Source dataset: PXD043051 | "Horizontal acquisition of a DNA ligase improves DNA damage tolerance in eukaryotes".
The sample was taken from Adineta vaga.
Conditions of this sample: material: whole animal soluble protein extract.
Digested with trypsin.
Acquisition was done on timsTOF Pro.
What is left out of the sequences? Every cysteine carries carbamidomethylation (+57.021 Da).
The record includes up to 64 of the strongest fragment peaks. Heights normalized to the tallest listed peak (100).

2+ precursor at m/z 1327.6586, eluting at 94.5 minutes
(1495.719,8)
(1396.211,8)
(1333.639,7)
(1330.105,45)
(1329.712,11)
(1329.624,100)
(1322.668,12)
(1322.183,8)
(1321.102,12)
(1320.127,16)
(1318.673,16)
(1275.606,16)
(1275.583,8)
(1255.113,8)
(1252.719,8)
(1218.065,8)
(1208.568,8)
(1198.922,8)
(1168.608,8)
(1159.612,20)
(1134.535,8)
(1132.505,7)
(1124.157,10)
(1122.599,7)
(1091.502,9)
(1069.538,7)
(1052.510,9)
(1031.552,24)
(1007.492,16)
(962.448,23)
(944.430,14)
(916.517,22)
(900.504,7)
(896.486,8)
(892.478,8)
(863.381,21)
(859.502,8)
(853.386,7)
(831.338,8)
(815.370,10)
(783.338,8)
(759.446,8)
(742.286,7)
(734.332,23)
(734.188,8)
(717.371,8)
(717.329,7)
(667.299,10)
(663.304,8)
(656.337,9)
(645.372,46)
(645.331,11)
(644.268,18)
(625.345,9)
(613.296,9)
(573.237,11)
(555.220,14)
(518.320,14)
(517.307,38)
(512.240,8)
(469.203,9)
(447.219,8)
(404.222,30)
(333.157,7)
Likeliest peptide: EGDLFTAEVQQIYQDGTLQLQTR isolated at M+1 (fair, 65%); else EGDLFTAEVQ[Deamidated]QIYQDGTLQLQTR (speculative, 15%); else EGDLFTAEVQQ[Deamidated]IYQDGTLQLQTR (speculative, 5%)
Measured neutral mass: 2653.303 Da (M+1 peak)
Peaks accounted for (first sequence):
m/z 404.22: y3
m/z 517.31: y4
m/z 645.37: y5
m/z 859.50: y7
m/z 916.52: y8
m/z 1031.55: y9
m/z 1159.61: y10
m/z 1322.67: y11
m/z 663.30: b6
m/z 734.33: b7
m/z 863.38: b8
m/z 962.45: b9
m/z 944.43: b9-H2O